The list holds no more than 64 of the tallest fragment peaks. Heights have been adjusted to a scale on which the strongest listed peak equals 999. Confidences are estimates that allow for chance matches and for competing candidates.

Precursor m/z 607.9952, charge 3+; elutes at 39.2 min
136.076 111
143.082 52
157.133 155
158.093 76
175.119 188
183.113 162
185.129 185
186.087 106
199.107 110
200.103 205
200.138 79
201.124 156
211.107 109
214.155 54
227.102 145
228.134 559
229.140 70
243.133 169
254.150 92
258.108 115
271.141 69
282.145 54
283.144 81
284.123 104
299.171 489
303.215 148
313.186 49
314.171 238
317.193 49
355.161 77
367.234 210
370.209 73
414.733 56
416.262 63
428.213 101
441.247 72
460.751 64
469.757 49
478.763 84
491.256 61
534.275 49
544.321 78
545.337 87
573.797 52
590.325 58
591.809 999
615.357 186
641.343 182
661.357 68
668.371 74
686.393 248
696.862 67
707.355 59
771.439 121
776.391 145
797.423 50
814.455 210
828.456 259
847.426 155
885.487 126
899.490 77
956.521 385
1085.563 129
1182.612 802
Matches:
1. INAIEVPEGAGPELEKR, probability 99%
PTMs: none; Elemental formula: C79H132N22O27; Theoretical neutral mass: 1820.9632 Da; Precursor error: +0.3 ppm; Bond coverage: 12 of 16; Source protein: ABM domain-containing protein (FRAAL1712, Q0RQ12); Taxon: Frankia alni; Neutral mass: 1820.964 Da
Labelled peaks:
136.076 111 ?
143.082 52 ?
157.133 155 AI-CO internal
158.093 76 y1-NH3
175.119 188 y1
183.113 162 ?
185.129 185 AI internal
186.087 106 NA internal
199.107 110 PE-CO internal
200.103 205 ?
200.138 79 a2
201.124 156 ?
211.107 109 b2-NH3
214.155 54 ?
227.102 145 PE internal
228.134 559 b2
229.140 70 ?
243.133 169 IE internal
254.150 92 ?
258.108 115 EGA internal
271.141 69 ?
282.145 54 b3-NH3
283.144 81 ?
284.123 104 PEG internal
299.171 489 b3
303.215 148 y2
313.186 49 ?
314.171 238 AIE internal
317.193 49 ?
355.161 77 PEGA internal
367.234 210 ?
370.209 73 ?
414.733 56 y7²⁺
416.262 63 ?
428.213 101 NAIE internal
441.247 72 y8-H2O²⁺
460.751 64 ?
469.757 49 y9-H2O²⁺
478.763 84 y9²⁺
491.256 61 ?
534.275 49 y10-H2O²⁺
544.321 78 ?
545.337 87 y4
573.797 52 ?
590.325 58 ?
591.809 999 y11²⁺
615.357 186 ?
641.343 182 y12²⁺
661.357 68 ?
668.371 74 ?
686.393 248 ?
696.862 67 y13-H2O²⁺
707.355 59 ?
771.439 121 y6
776.391 145 ?
797.423 50 ?
814.455 210 ?
828.456 259 y7
847.426 155 ?
885.487 126 ?
899.490 77 y8
956.521 385 y9
1085.563 129 y10
1182.612 802 y11

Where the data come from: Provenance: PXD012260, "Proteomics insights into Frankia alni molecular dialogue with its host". Sample from Frankia alni ACN14a. Conditions of this sample: strain: ACN14a. Digestion was done with trypsin. The instrument used was Q Exactive.